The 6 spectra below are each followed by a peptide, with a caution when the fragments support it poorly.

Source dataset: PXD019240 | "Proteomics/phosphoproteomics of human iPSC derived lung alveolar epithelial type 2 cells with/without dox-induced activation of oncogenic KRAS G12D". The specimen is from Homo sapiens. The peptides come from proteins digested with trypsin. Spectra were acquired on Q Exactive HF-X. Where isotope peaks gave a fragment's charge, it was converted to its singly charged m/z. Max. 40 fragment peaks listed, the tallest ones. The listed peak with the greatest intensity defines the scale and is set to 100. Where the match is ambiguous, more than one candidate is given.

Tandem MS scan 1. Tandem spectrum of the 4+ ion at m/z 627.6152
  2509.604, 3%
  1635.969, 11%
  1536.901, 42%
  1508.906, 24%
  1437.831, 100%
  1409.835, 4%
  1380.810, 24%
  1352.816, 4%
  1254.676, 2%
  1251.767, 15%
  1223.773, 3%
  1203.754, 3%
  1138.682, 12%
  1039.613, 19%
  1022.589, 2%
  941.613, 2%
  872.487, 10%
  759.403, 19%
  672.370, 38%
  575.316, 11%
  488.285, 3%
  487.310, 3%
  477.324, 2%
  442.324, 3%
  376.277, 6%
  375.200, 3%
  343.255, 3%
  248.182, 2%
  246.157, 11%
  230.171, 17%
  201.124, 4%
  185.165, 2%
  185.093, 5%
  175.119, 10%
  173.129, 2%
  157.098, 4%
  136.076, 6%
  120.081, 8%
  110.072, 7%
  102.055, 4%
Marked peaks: 175.12 [y1]; 246.16 [y2]; 375.20 [y3]; 488.29 [y4]; 575.32 [y5]; 672.37 [y6]; 759.40 [y7]; 872.49 [y8]; 343.26 [b1]; 1039.61 [b7]; 1138.68 [b8]; 1251.77 [b9]; 1380.81 [b10]; 1437.83 [b11]; 1536.90 [b12]; 1635.97 [b13]; 1022.59 [b7-NH3]; 1223.77 [a9]; 1352.82 [a10]; 1409.84 [a11]; 1508.91 [a12]; 157.10 [int(GV)]; 173.13 [int(LS-CO)]; 185.09 [int(SP)]; 201.12 [int(LS)]; 102.06 [Imm-E]; 230.17 [intact tag]
Proposed sequence: [+229.1629]-LLSRPQDVLEGVVLSPSLEAR (near certain)
Elemental formula: C108[13C]4H192N29[15N]O34; Calculated monoisotopic mass: 2506.4322 Da

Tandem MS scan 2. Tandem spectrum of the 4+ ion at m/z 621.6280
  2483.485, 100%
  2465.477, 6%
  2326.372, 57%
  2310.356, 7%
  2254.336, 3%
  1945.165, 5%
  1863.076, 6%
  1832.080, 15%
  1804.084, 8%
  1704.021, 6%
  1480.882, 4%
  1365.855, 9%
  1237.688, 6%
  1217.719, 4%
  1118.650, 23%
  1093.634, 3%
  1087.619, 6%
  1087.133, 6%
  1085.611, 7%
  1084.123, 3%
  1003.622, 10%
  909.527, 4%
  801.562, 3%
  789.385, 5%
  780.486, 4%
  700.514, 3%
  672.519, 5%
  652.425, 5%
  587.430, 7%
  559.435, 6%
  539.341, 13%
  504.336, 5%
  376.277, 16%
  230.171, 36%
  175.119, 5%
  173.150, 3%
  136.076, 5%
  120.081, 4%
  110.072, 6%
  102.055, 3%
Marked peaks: 376.28 [y1]; 539.34 [y2]; 587.43 [b1]; 700.51 [b2]; 1945.17 [b10]; 559.44 [a1]; 672.52 [a2]; 2483.49 [p]; 102.06 [Imm-E]; 120.08 [Imm-F]; 136.08 [Imm-Y]; 230.17 [intact tag]
Proposed sequence: [+229.1629]-K[+229.1629]LFAMEFVK[+229.1629]YYK[+229.1629] (likely)

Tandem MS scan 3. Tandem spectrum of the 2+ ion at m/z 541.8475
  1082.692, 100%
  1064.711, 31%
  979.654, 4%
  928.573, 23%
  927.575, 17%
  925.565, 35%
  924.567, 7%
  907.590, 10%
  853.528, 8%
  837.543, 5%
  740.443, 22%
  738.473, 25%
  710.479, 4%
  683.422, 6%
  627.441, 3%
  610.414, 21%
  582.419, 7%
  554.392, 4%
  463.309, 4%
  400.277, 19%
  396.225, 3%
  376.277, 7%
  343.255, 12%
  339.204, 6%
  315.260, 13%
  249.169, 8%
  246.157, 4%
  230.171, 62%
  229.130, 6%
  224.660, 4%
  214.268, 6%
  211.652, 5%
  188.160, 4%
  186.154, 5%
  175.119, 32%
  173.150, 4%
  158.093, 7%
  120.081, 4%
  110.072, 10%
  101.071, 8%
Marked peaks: 175.12 [y1]; 246.16 [y2]; 683.42 [y6]; 740.44 [y7]; 343.26 [b1]; 400.28 [b2]; 610.41 [b4]; 738.47 [b5]; 837.54 [b6]; 158.09 [y1-NH3]; 229.13 [y2-NH3]; 315.26 [a1]; 582.42 [a4]; 710.48 [a5]; 1082.69 [p]; 339.20 [int(PLQ)]; 396.23 [int(GPLQ)]; 101.07 [Imm-Q]; 230.17 [intact tag]
Proposed sequence: [+229.1629]-LGPLQVAR (very likely)
Elemental formula: C46[13C]4H88N13[15N]O12; Calculated monoisotopic mass: 1081.6811 Da; Protein: Electron transfer flavoprotein subunit beta (ETFB, P38117)

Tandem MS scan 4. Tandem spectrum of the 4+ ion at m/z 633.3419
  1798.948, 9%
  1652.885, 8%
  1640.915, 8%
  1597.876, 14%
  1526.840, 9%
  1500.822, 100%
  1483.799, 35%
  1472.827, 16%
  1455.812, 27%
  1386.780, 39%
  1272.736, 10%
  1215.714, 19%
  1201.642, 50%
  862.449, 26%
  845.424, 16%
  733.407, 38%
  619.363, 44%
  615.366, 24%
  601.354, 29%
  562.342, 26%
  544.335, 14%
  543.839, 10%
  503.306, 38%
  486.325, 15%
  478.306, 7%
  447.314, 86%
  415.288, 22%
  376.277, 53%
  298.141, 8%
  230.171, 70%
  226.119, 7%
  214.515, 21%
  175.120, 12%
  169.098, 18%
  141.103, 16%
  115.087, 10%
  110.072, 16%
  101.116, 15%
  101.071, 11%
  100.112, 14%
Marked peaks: 376.28 [y1]; 543.84 [b8++]; 1272.74 [b9]; 1500.82 [b11]; 1483.80 [b11-NH3]; 230.17 [intact tag]
Proposed sequence: [+229.1629]-STVSRLGRWIDFDNDYK[+229.1629] (toss-up); alternatively [+229.1629]-EEEDLEALIAHFQTLDAK[+229.1629] (long shot)
The fragments do not clearly separate these candidates.

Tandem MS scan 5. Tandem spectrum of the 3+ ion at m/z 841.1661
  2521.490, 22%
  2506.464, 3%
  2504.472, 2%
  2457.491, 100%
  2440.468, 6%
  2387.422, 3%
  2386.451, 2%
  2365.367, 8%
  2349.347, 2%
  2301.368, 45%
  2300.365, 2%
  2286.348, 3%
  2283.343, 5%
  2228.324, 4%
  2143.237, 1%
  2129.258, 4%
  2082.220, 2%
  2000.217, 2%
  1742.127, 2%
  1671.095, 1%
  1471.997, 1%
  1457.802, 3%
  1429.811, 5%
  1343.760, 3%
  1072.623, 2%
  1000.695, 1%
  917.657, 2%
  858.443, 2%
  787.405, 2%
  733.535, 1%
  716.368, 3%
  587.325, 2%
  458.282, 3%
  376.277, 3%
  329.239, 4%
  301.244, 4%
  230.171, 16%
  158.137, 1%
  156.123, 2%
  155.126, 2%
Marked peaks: 376.28 [y1]; 733.54 [y2]; 917.66 [y4]; 329.24 [b1]; 458.28 [b2]; 587.33 [b3]; 716.37 [b4]; 787.41 [b5]; 858.44 [b6]; 1343.76 [b8]; 1457.80 [b9]; 1000.70 [y5-CH4SO]; 1472.00 [y7-CH4SO]; 1671.10 [y9-CH4SO]; 1742.13 [y10-CH4SO]; 2000.22 [y12-CH4SO]; 2129.26 [y13-CH4SO]; 2082.22 [b13-CH4SO]; 301.24 [a1]; 1429.81 [a9]; 2521.49 [p]; 230.17 [intact tag]
Proposed sequence: [+229.1629]-VEEEAAQK[+229.1629]NM[+15.9949]ALK[+229.1629]K[+229.1629] (very likely)
Elemental formula: C99[13C]16H197N23[15N]4O32S; Calculated monoisotopic mass: 2520.4757 Da; Protein: Myosin-9 (MYH9, P35579)

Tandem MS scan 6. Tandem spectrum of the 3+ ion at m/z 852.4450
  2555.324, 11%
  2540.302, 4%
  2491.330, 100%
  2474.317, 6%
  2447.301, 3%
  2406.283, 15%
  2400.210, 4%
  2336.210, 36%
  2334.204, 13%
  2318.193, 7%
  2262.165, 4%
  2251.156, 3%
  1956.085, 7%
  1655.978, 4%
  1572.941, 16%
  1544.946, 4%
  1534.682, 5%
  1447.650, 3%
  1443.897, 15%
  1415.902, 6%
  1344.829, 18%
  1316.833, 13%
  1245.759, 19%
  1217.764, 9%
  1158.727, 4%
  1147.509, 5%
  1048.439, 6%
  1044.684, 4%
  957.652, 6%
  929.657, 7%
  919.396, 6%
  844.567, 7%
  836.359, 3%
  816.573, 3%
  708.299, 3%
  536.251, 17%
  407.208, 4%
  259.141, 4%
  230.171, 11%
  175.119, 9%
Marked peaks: 175.12 [y1]; 407.21 [y3]; 536.25 [y4]; 708.30 [y6]; 836.36 [y7]; 844.57 [b3]; 957.65 [b4]; 1044.68 [b5]; 1158.73 [b7]; 1245.76 [b8]; 1344.83 [b9]; 1443.90 [b10]; 1572.94 [b11]; 259.14 [y2-NH3]; 919.40 [y8-CH4SO]; 1048.44 [y9-CH4SO]; 1147.51 [y10-CH4SO]; 1447.65 [y14-CH4SO]; 1534.68 [y15-CH4SO]; 1655.98 [b12-CH4SO]; 1956.09 [b15-CH4SO]; 2262.17 [b17-H2O]; 816.57 [a3]; 929.66 [a4]; 1217.76 [a8]; 1316.83 [a9]; 1415.90 [a10]; 1544.95 [a11]; 2555.32 [p]; 230.17 [intact tag]
Proposed sequence: [+42.0106]-SK[+229.1629]K[+229.1629]ISGGSVVEM[+15.9949]QGDEMTR (near certain)
Elemental formula: C100[13C]8H185N27[15N]2O37S2; Calculated monoisotopic mass: 2554.3137 Da; Protein: Isocitrate dehydrogenase [NADP] cytoplasmic (IDH1, O75874)